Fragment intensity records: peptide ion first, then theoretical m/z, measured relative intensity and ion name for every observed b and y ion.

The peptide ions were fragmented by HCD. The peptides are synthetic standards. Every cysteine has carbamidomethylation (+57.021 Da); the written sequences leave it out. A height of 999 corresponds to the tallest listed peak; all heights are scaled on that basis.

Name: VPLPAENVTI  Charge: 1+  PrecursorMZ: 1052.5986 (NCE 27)
197.128 = 69 b2,
233.150 = 13 y2,
310.213 = 62 b3,
407.265 = 47 b4,
446.261 = 12 y4,
478.302 = 123 b5,
575.304 = 13 y5,
607.345 = 271 b6,
721.388 = 463 b7,
743.393 = 999 y7,
820.456 = 680 b8,
856.477 = 123 y8,
921.504 = 208 b9,
953.530 = 145 y9

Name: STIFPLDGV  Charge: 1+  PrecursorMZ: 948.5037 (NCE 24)
189.087 = 2 b2,
290.135 = 8 y3,
302.171 = 56 b3,
403.219 = 4 y4,
449.239 = 78 b4,
500.271 = 999 y5,
546.292 = 35 b5,
647.340 = 248 y6,
659.376 = 71 b6,
760.424 = 26 y7,
774.403 = 92 b7,
831.425 = 37 b8,
861.472 = 1 y8

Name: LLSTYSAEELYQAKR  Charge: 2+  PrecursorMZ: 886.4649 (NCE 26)
175.119 = 190 y1,
227.175 = 260 b2,
303.214 = 86 y2,
314.207 = 75 b3,
374.251 = 85 y3,
415.255 = 41 b4,
502.310 = 138 y4,
554.293 = 25 y9²⁺,
578.318 = 34 b5,
597.809 = 37 y10²⁺,
665.373 = 274 y5,
679.341 = 143 y11²⁺,
729.865 = 273 y12²⁺,
773.381 = 999 y13²⁺,
778.457 = 181 y6,
829.923 = 261 y14²⁺,
907.500 = 281 y7,
994.473 = 58 b9,
1036.542 = 352 y8,
1107.557 = 365 b10,
1107.579 = 365 y9,
1194.611 = 715 y10,
1357.675 = 221 y11,
1458.722 = 43 y12,
1545.754 = 148 y13

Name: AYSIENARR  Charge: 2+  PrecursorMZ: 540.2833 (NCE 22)
175.119 = 999 y1,
235.108 = 344 b2,
258.654 = 435 y4²⁺,
322.140 = 222 b3,
379.717 = 113 y6²⁺,
423.233 = 419 y7²⁺,
504.765 = 250 y8²⁺,
516.300 = 567 y4,
564.266 = 185 b5,
645.343 = 212 y5,
845.459 = 164 y7,
905.448 = 822 b8

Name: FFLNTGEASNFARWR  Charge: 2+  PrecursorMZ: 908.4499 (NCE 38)
175.119 = 440 y1,
295.144 = 999 b2,
361.198 = 211 y2,
408.228 = 81 b3,
468.744 = 23 y7²⁺,
504.262 = 141 y8²⁺,
597.294 = 76 y10²⁺,
647.818 = 51 y11²⁺,
704.839 = 88 y12²⁺,
761.381 = 103 y13²⁺,
834.916 = 56 y14²⁺,
849.448 = 21 y6,
936.480 = 59 y7,
1007.517 = 94 y8,
1193.581 = 59 y10,
1294.629 = 48 y11,
1408.672 = 26 y12,
1455.702 = 26 b13,
1641.781 = 18 b14

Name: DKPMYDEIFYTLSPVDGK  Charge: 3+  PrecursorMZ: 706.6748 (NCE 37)
147.113 = 135 y1,
204.134 = 348 y2,
244.129 = 107 b2,
258.145 = 68 y5²⁺,
319.161 = 550 y3,
418.230 = 59 y4,
515.282 = 999 y5,
602.314 = 750 y6,
635.286 = 59 b5,
715.398 = 228 y7,
750.313 = 133 b6,
816.446 = 329 y8,
879.355 = 301 b7,
979.509 = 155 y9,
992.439 = 241 b8,
1126.578 = 60 y10,
1139.508 = 115 b9

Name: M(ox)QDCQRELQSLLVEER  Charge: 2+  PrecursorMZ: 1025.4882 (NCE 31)
175.119 = 297 y1,
304.162 = 387 y2,
433.204 = 45 y3,
532.273 = 46 y4,
645.357 = 54 y5,
646.772 = 41 b10²⁺,
750.412 = 49 y12²⁺,
758.441 = 48 y6,
830.428 = 999 y13²⁺,
845.473 = 113 y7,
887.941 = 46 y14²⁺,
951.971 = 141 y15²⁺,
973.531 = 117 y8,
1086.615 = 80 y9,
1215.658 = 58 y10